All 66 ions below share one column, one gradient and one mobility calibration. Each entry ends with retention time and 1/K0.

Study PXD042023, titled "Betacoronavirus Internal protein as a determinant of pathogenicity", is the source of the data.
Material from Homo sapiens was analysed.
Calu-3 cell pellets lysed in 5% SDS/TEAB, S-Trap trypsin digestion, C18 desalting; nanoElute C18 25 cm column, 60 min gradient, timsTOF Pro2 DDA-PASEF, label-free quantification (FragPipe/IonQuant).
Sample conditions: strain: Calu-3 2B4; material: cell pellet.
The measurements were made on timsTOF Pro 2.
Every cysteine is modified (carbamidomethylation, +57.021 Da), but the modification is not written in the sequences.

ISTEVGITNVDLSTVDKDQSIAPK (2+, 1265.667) RT 39.8 min; 1/K0 = 1.346
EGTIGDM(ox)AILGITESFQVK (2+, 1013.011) RT 49.7 min; 1/K0 = 1.197
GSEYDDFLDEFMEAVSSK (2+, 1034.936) RT 56.4 min; 1/K0 = 1.177
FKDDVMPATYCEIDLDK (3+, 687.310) RT 38.5 min; 1/K0 = 0.863
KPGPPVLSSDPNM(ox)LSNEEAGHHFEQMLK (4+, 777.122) RT 35.4 min; 1/K0 = 0.978
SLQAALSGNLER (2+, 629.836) RT 31.7 min; 1/K0 = 0.942
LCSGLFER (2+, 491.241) RT 27.2 min; 1/K0 = 0.822
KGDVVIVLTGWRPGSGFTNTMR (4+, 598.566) RT 42.2 min; 1/K0 = 0.896
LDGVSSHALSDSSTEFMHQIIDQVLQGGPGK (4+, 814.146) RT 52.6 min; 1/K0 = 1.018
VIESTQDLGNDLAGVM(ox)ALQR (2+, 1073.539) RT 41.6 min; 1/K0 = 1.211
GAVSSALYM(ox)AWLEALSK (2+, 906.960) RT 53.2 min; 1/K0 = 1.124
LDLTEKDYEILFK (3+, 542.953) RT 43.5 min; 1/K0 = 0.812
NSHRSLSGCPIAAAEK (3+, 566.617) RT 31.0 min; 1/K0 = 0.851
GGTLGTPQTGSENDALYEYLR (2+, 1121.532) RT 42.2 min; 1/K0 = 1.214
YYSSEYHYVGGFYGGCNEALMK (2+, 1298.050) RT 37.7 min; 1/K0 = 1.297
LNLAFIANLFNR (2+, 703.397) RT 54.7 min; 1/K0 = 1.020
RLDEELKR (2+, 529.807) RT 22.1 min; 1/K0 = 0.875
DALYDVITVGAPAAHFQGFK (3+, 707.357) RT 47.5 min; 1/K0 = 0.890
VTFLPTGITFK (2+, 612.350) RT 45.5 min; 1/K0 = 0.914
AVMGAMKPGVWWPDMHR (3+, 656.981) RT 39.5 min; 1/K0 = 0.928
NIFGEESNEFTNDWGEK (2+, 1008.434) RT 42.5 min; 1/K0 = 1.134
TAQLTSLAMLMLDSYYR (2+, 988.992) RT 55.0 min; 1/K0 = 1.168
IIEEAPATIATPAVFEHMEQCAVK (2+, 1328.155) RT 44.7 min; 1/K0 = 1.386
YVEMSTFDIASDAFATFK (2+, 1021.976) RT 52.2 min; 1/K0 = 1.187
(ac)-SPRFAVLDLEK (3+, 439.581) RT 36.6 min; 1/K0 = 0.783
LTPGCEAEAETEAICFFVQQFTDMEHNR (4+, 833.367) RT 56.8 min; 1/K0 = 0.994
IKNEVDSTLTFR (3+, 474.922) RT 27.0 min; 1/K0 = 0.772
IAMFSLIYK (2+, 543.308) RT 45.3 min; 1/K0 = 0.883
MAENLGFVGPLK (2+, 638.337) RT 39.7 min; 1/K0 = 0.932
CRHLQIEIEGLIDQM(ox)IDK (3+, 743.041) RT 39.4 min; 1/K0 = 0.910
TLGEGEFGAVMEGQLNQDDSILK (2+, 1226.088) RT 47.8 min; 1/K0 = 1.298
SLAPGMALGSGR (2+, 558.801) RT 28.2 min; 1/K0 = 0.856
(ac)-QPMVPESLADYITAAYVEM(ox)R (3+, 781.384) RT 47.0 min; 1/K0 = 0.956
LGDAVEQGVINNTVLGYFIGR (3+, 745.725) RT 53.9 min; 1/K0 = 0.987
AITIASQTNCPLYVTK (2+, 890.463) RT 35.9 min; 1/K0 = 1.099
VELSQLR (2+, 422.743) RT 22.8 min; 1/K0 = 0.775
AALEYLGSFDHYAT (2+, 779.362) RT 43.0 min; 1/K0 = 1.032
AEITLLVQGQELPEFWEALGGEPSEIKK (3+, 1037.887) RT 53.4 min; 1/K0 = 1.185
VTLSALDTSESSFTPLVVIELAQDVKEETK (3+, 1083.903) RT 55.6 min; 1/K0 = 1.288
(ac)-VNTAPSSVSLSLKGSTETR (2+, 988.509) RT 47.4 min; 1/K0 = 1.198
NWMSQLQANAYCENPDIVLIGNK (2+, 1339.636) RT 49.1 min; 1/K0 = 1.330
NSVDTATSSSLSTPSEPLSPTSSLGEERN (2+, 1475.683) RT 37.3 min; 1/K0 = 1.353
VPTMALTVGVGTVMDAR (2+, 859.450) RT 45.3 min; 1/K0 = 1.111
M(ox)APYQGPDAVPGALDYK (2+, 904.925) RT 35.6 min; 1/K0 = 1.095
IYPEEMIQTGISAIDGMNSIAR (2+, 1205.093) RT 53.6 min; 1/K0 = 1.321
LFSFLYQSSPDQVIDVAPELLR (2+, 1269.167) RT 55.4 min; 1/K0 = 1.297
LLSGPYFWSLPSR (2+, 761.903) RT 48.3 min; 1/K0 = 1.028
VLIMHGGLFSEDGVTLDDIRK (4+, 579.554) RT 42.4 min; 1/K0 = 0.890
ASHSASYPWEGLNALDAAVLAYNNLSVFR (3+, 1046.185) RT 56.4 min; 1/K0 = 1.038
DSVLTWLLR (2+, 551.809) RT 52.9 min; 1/K0 = 0.883
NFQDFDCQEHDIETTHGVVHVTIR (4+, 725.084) RT 35.1 min; 1/K0 = 0.961
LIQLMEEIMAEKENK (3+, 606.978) RT 43.2 min; 1/K0 = 0.880
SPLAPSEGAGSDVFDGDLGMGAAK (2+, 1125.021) RT 42.3 min; 1/K0 = 1.269
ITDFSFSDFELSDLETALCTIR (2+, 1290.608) RT 57.6 min; 1/K0 = 1.360
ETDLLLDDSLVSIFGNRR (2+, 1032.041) RT 51.4 min; 1/K0 = 1.243
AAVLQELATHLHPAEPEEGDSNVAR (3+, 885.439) RT 38.7 min; 1/K0 = 1.073
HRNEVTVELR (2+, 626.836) RT 13.3 min; 1/K0 = 0.915
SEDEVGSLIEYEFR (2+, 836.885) RT 45.7 min; 1/K0 = 1.058
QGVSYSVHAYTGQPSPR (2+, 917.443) RT 22.9 min; 1/K0 = 1.128
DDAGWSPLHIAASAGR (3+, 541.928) RT 38.6 min; 1/K0 = 0.831
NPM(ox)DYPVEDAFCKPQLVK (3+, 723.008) RT 37.2 min; 1/K0 = 0.964
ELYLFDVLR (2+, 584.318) RT 51.1 min; 1/K0 = 0.895
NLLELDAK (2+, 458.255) RT 22.4 min; 1/K0 = 0.795
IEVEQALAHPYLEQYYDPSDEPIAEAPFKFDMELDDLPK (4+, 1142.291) RT 52.7 min; 1/K0 = 1.047
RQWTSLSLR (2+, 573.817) RT 25.7 min; 1/K0 = 0.889
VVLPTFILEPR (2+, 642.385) RT 48.7 min; 1/K0 = 0.982